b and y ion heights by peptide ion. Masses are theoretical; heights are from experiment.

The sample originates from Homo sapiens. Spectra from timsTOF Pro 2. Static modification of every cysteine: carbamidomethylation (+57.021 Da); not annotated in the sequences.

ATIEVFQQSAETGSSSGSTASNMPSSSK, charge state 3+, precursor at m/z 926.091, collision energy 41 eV
408.21 60 y4
415.22 69 b4
505.26 44 y5
514.29 64 b5
661.36 100 b6
750.35 18 y7
837.38 82 y8
886.88 58 y19²⁺
908.41 56 y9
917.47 20 b8
1240.55 20 y13
1471.63 18 y16

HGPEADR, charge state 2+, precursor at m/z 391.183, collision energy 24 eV
290.15 19 y2
361.18 24 y3
421.18 17 b4
490.23 13 y4
492.22 9 b5
587.28 48 y5
607.25 11 b6
644.30 100 y6

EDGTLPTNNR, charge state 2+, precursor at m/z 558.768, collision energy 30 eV
245.08 3 b2
302.10 6 b3
403.15 7 b4
403.20 6 y3
504.25 6 y4
516.23 5 b5
601.31 100 y5
714.39 16 y6
815.44 4 y7
872.46 12 y8
987.49 2 y9

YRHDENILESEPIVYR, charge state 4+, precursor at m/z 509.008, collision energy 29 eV
229.12 11 b3²⁺
286.63 52 b4²⁺
320.17 12 b2
324.20 39 y5²⁺
338.18 30 y2
351.15 27 b5²⁺
408.18 96 b6²⁺
437.25 100 y3
457.23 6 b3
464.72 86 b7²⁺
521.26 37 b8²⁺
550.33 61 y4
572.26 24 b4
585.78 21 b9²⁺
629.30 29 b10²⁺
647.39 51 y5
701.30 28 b5
776.43 5 y6
815.34 24 b6
863.46 7 y7
928.43 19 b7
1041.51 27 b8

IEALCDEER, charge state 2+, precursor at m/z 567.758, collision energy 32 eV
243.13 87 b2
304.16 73 y2
314.17 62 b3
433.20 18 y3
548.23 39 y4
708.26 100 y5
821.35 27 y6
892.38 69 y7
1021.43 56 y8

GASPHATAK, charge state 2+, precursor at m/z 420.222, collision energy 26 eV
390.23 48 y4
450.21 100 b5
527.29 81 y5
624.35 92 y6
693.33 46 b8
711.38 75 y7

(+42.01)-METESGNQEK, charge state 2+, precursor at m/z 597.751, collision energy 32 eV
404.21 100 y3
575.28 79 y5
662.31 62 y6
791.29 19 b7
791.35 53 y7
892.40 42 y8

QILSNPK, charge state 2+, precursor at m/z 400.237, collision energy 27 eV
244.17 35 y2
358.21 30 y3
445.24 100 y4
556.31 8 b5
558.32 90 y5
653.36 15 b6
671.41 8 y6